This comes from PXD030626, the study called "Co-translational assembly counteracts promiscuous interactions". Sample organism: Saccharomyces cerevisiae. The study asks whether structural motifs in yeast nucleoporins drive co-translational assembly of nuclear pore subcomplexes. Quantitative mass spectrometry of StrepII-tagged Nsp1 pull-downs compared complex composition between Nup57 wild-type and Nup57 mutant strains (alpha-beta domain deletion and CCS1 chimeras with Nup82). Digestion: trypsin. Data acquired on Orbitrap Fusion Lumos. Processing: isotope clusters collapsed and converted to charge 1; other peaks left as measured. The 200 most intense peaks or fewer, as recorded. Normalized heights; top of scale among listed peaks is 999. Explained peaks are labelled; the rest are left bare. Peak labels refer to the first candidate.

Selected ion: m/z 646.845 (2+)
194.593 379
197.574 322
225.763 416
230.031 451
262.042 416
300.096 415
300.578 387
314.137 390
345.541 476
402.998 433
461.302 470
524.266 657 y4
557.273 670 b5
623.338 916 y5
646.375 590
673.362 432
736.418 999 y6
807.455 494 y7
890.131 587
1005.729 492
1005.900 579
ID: [Gln->pyro-Glu]-QFLNALVMAFR [90%]
Elemental formula: C61H93N15O14S | Theoretical neutral mass: 1291.6747 Da | Intensity explained: 34% | Bonds covered: 4 of 10 | Neutral mass: 1291.675 Da | Order taken from the database: Q1-N4, M8-R11